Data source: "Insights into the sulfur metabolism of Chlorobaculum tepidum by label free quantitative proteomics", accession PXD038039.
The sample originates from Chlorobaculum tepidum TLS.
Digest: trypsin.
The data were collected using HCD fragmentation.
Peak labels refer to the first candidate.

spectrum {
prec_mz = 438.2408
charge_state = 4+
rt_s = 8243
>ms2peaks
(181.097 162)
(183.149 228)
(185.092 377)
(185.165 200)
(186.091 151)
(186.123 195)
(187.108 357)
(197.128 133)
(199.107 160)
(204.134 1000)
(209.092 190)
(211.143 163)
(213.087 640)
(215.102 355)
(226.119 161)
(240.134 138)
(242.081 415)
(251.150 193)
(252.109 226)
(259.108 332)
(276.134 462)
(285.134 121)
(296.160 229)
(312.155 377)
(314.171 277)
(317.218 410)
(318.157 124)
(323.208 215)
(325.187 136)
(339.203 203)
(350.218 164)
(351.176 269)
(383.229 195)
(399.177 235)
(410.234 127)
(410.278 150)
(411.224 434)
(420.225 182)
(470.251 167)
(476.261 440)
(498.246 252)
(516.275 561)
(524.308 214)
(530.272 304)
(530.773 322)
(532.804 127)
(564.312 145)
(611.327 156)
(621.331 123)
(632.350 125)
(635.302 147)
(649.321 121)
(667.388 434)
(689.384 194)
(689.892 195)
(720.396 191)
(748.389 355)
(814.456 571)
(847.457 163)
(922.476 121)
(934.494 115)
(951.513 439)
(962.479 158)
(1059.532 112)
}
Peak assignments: y2 +GK = 204.134; y3 +I = 317.218; y7 = 667.388; y8 +F = 814.456; y9 +H = 951.513; y9^2 = 476.261; y10^2 +I = 532.804; y13^2 +DVV = 689.384; b2 +FQ = 276.134; b14^3 = 516.275; y2-H2O = 186.123; y2-NH3 = 187.108; y9-NH3 = 934.494; b2-NH3 = 259.108; int. GGH = 252.109; int. PDV = 312.155; int. DVV = 314.171; int. VIH = 350.218; int. GGHV = 351.176; int. HFGG = 399.177; int. PDVV = 411.224; int. PDVVI = 524.308; y13^2 iso1 = 689.892
Interpretation: FQPDVVIHFGGHVIGK, 99%
Molecular formula: C83H124N22O20 | Precursor mass error: -1.2 ppm | Explained intensity: 49% | Backbone bonds with an ion: 8 of 15 | Source protein: 2-succinyl-5-enolpyruvyl-6-hydroxy-3-cyclohexene-1-carboxylate synthase (menD, Q8KBE8) | Order not shown by the fragments: F1-Q2, D4-V6, G10-V13, G15-K16